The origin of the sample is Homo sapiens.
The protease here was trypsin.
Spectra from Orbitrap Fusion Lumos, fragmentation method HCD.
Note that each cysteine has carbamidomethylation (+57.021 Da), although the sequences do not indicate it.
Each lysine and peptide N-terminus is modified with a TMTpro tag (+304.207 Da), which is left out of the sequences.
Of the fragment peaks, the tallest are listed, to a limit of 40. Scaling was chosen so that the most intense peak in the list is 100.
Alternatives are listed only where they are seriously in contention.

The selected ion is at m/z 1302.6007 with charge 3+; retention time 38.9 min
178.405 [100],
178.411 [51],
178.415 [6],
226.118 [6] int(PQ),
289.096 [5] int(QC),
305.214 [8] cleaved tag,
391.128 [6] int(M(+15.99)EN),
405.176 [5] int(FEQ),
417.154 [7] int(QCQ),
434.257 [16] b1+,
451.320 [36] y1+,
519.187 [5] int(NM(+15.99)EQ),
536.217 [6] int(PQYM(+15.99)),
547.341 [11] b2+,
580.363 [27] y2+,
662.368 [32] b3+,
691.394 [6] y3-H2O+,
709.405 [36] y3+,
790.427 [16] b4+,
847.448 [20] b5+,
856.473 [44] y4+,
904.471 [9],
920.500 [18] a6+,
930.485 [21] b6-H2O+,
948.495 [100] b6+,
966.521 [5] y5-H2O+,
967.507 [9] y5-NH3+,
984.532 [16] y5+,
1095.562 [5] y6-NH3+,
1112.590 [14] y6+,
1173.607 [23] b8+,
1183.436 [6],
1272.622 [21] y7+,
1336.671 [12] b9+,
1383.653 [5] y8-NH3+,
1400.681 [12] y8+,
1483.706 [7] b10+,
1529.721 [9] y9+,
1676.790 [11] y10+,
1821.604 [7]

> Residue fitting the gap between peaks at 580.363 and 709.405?
The peaks are 129.042 apart, matching glutamate (E) with residue mass 129.043.

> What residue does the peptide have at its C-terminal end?
Lysine, symbol K.

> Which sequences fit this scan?
ELDQGTPQYM(+15.99)ENM(+15.99)EQVFEQCQQFEEK (almost certain, 99%)

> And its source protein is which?
Protein kinase C and casein kinase substrate in neurons protein 2 (PACSIN2, Q9UNF0), residues 214 to 239.

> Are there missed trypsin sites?
No.

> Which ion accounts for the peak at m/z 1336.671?
m/z 1336.671 represents b9+, namely the first 9 residues (ELDQGTPQY), charge 1+.

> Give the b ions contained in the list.
b1, b2, b3, b4, b5, b6, b8, b9 and b10.